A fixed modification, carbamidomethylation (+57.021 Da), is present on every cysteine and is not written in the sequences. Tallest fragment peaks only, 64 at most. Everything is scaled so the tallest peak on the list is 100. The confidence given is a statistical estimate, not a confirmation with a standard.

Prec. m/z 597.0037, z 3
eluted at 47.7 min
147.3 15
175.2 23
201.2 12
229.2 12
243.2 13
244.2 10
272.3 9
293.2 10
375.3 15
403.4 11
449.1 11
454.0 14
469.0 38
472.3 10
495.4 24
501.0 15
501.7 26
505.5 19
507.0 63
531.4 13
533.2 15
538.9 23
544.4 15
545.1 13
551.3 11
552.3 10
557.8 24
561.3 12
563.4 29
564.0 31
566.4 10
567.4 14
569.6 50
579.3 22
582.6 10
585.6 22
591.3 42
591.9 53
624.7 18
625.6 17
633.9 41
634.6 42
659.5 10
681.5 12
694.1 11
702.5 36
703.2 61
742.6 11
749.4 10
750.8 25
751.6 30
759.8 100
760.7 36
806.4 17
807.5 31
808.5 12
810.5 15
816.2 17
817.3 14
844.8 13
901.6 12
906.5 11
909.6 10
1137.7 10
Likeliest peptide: TGINHEKLFAFLSRR (confidence 99%)
Mods: none
Matched intensity: 40%
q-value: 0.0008
Protein match: RNA-editing substrate-binding complex 6 protein domain-containing protein (Tb05.26K5.120, Q57ZX7)
Taxon: Trypanosoma brucei
Precursor neutral mass: 1787.989 Da
Assignments: {"175.2": "y1", "272.3": "b3", "375.3": "y6^2", "449.1": "y7^2", "469.0": "y11^3", "505.5": "y8^2", "507.0": "y12^3", "531.4": "y4", "544.4": "y13^3", "563.4": "y14^3", "569.6": "y9^2", "591.3": "prec-H2O^3", "633.9": "y10^2", "702.5": "y11^2", "749.4": "y6", "759.8": "y12^2", "816.2": "y13^2", "844.8": "y14^2", "1137.7": "y9"}

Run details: The sample was taken from Trypanosoma brucei. Recorded for this sample: strain: procyclic form 29-13; material: mitochondrial extract; extract: streptavidin pulldown of biotinylated proteins; genotype: RESC6-TurboID, RESC14 RNAi. Protease: trypsin. Spectra from Orbitrap Fusion Lumos, fragmentation method HCD. Fragment m/z values are accurate only to about 0.5.